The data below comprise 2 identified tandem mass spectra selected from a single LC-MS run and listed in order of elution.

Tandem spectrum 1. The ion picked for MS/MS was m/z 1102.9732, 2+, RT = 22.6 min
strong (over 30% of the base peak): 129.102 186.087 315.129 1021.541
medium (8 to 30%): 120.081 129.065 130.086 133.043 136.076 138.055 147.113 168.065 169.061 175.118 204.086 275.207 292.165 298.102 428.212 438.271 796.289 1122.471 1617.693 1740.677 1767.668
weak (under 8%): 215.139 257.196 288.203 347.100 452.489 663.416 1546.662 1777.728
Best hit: GQELC(+57.02)ADYSENTFTEYKK and a sodium ion in place of a proton (+21.982 Da), position not fixed by the fragments
How sure: fairly confident
Runners-up: none found
Peaks accounted for: 120.081 = Imm-F | 129.102 = y1-H2O+ | 130.086 = y1-NH3+ | 133.043 = Imm-C(cam) | 136.076 = Imm-Y | 147.113 = y1+ | 169.061 = b2-NH3+ | 186.087 = b2+ | 257.196 = y2-H2O+ | 275.207 = y2+ | 292.165 = internal-YK | 298.102 = b3-NH3+ | 315.129 = b3+ | 428.212 = b4+ | 438.271 = y3+ | 796.289 = b7+ | 1546.662 = y12+ | 1617.693 = y13+ | 1767.668 = b15+ | 1777.728 = y14+

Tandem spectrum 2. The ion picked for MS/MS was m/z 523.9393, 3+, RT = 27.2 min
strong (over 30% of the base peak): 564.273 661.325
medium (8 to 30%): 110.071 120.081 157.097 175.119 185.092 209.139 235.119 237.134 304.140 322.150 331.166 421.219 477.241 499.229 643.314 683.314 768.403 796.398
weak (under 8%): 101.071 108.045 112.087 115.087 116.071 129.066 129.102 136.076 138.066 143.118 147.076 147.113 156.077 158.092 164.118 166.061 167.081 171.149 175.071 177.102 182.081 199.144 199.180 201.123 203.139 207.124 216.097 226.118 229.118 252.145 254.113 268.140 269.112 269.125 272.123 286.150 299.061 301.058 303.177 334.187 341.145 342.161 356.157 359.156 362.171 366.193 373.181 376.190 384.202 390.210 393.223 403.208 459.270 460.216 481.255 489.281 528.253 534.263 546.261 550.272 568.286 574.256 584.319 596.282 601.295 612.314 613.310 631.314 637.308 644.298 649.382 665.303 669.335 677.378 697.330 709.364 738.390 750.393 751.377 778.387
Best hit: SPHVFDLLPSSSQR
How sure: confident
Runners-up: none found
Chemical formula: C69H108N20O22
Precursor mass error: +0.9 ppm
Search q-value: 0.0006
Organism: Equus caballus
Peaks accounted for: 101.071 = Imm-Q | 110.071 = Imm-H | 112.087 = Imm-R-NH3 | 120.081 = Imm-F | 147.076 = internal-SS-CO | 157.097 = a2+ | 158.092 = y1-NH3+ | 167.081 = b2-H2O+ | 175.071 = internal-SS | 175.119 = y1+ | 185.092 = b2+ | 201.123 = internal-DL-CO | 207.124 = internal-PH-CO | 209.139 = internal-HV-CO | 216.097 = internal-SQ | 229.118 = internal-DL | 235.119 = internal-PH | 237.134 = internal-HV | 254.113 = internal-PSS-H2O | 272.123 = internal-PSS | 286.150 = y2-NH3+ | 303.177 = y2+ | 304.140 = b3-H2O+ | 322.150 = b3+ | 331.166 = y6++ | 334.187 = internal-PHV | 342.161 = b6++ | 359.156 = internal-PSSS | 362.171 = internal-VFD | 373.181 = y3-NH3+ | 384.202 = internal-HVF | 390.210 = y3+ | 393.223 = a4+ | 403.208 = b4-H2O+ | 421.219 = b4+ | 460.216 = y4-NH3+ | 477.241 = y4+ | 481.255 = internal-PHVF | 499.229 = internal-HVFD | 546.261 = y5-H2O+ | 550.272 = b5-H2O+ | 564.273 = y5+ | 568.286 = b5+ | 596.282 = internal-PHVFD | 643.314 = y6-H2O+ | 644.298 = y6-NH3+ | 661.325 = y6+ | 665.303 = b6-H2O+ | 683.314 = b6+ | 709.364 = internal-PHVFDL | 768.403 = a7+ | 778.387 = b7-H2O+ | 796.398 = b7+

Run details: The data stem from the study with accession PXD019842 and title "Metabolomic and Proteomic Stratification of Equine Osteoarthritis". Taxonomy: Equus caballus. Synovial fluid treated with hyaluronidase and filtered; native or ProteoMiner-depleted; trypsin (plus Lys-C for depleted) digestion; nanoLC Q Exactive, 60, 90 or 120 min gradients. The peptides come from proteins digested with trypsin. What were the spectra measured on? Q Exactive.